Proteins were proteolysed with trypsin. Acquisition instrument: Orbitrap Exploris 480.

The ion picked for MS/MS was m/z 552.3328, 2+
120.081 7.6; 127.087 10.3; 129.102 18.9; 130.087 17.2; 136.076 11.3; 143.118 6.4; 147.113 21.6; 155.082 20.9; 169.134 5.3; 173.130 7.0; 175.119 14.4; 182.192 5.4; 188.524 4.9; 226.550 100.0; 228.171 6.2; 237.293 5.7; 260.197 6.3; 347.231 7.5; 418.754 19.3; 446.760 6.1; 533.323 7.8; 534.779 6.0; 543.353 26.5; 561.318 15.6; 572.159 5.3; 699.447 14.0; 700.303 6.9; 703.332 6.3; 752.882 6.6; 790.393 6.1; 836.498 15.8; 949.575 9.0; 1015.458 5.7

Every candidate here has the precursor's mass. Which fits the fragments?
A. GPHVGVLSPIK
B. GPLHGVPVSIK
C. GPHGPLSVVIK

B

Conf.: 99%
Annotation: y5 (543.35); y1 (147.11); b2 (155.08); y8++ (418.75); y1-H2O (129.10); y1-NH3 (130.09); y8 (836.50); b6 (561.32); y7 (699.45); a2 (127.09); y9 (949.58); a6 (533.32); y3 (347.23); y2 (260.20)